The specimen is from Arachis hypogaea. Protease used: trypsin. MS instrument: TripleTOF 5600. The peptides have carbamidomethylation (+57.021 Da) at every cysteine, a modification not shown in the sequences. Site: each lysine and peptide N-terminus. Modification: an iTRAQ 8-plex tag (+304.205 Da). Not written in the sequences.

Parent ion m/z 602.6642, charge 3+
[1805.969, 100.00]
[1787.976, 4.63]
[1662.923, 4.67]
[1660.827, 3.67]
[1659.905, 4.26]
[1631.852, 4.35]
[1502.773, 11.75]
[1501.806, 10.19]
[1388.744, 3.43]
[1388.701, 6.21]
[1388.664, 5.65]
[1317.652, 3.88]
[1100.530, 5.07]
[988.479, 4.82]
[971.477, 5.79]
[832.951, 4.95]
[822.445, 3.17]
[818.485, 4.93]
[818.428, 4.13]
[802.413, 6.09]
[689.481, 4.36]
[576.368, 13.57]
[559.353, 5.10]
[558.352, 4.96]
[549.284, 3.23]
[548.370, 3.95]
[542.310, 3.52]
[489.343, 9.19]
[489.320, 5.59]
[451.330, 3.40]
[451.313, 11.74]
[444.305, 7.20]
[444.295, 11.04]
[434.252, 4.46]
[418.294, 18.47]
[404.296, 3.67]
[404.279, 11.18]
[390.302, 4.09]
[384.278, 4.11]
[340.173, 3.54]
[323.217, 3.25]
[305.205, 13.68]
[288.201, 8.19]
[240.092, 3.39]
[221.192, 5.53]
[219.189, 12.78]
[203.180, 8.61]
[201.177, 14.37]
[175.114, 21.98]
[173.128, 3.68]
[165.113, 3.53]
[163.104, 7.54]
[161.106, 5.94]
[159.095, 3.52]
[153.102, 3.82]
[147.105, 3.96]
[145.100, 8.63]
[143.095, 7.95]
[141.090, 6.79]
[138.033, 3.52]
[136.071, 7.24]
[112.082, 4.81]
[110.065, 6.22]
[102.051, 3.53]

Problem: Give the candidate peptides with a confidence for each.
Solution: LASLEGENEDLRR
Est. probability: 0.99

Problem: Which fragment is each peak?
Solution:
390.30,a1
418.29,b1
444.31,y3
489.34,b2
542.31,y4-NH3
548.37,a3
558.35,b3-H2O
576.37,b3
802.41,y6
818.49,b5
988.48,y8
1317.65,y11
1388.66,y12
1631.85,b12
1805.97,parent